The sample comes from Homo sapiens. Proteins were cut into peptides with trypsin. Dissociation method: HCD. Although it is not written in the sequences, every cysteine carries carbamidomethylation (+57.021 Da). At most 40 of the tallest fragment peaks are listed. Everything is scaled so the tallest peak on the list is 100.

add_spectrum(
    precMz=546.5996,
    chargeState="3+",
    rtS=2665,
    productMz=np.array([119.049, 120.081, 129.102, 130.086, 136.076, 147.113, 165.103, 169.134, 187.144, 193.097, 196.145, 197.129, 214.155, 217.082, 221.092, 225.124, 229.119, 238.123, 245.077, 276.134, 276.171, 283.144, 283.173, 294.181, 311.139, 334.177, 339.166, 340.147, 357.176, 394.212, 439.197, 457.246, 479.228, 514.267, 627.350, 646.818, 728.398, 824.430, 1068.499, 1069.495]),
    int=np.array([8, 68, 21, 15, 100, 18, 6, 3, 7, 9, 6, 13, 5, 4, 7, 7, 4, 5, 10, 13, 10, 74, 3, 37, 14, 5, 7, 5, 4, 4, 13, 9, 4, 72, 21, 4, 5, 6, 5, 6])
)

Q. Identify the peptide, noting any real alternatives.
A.
  YFQLDENTIGYFK, probability 0.99

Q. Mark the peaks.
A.
136.076	immonium Y
283.144	a2
514.267	y4
120.081	immonium F
294.181	y2
627.350	y5
129.102	y1-H2O
147.113	y1
130.086	y1-NH3
311.139	b2
439.197	b3
276.134	internal-FQ
245.077	internal-DE
276.171	y2-H2O
457.246	y3
193.097	internal-GY-CO
221.092	internal-GY
824.430	y7-H2O
1069.495	y9-H2O M+1
728.398	y6
1068.499	y9-H2O
334.177	internal-IGY
357.176	internal-QLD
229.119	internal-LD
217.082	internal-DE-CO

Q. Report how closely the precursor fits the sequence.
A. The error is -0.2 ppm relative to the theoretical m/z of 546.5997.

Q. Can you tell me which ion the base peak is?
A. At m/z 136.076 the ion is immonium Y, which denotes the immonium ion of tyrosine.